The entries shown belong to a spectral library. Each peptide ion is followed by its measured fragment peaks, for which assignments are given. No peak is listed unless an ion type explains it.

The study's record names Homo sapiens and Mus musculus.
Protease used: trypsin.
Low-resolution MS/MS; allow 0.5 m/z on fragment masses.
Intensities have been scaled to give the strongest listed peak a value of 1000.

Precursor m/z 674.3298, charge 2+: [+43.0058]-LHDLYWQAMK
409.27 = 150 "b3+"
522.35 = 198 "b4+"
523.46 = 75 "b4+ iso1"
596.56 = 1000 "y9++"
663.33 = 518 "y5+"
665.72 = 719 "precursor-H2O++"
826.51 = 304 "y6+"
827.51 = 200 "y6+ iso1"
939.63 = 177 "y7+"
1054.70 = 341 "y8+"
1055.60 = 236 "y8+ iso1"
1070.62 = 80 "b8+"
How sure: good

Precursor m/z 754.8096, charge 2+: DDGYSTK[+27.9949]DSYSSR
262.11 = 70 "y2+"
287.92 = 127 "b3+"
349.10 = 229 "y3+"
423.10 = 149 "a4+"
451.11 = 237 "b4+"
452.19 = 93 "b4+ iso1"
512.05 = 153 "y4+"
529.95 = 100 "y9++"
538.14 = 125 "b5+"
599.31 = 193 "y5+"
611.18 = 114 "y10++ or a6+"
621.28 = 110 "b6-H2O+"
714.36 = 607 "y6+"
795.22 = 84 "b7+"
852.52 = 63 "y7-H2O+"
870.29 = 336 "y7+"
871.40 = 122 "y7+ iso1"
910.39 = 126 "b8+"
911.29 = 65 "b8+ iso1"
971.37 = 314 "y8+"
972.50 = 180 "y8+ iso1"
1041.47 = 86 "y9-NH3+"
1058.45 = 1000 "y9+"
1059.40 = 600 "y9+ iso1"
1142.41 = 120 "b10-H2O+"
1160.44 = 120 "b10+"
How sure: good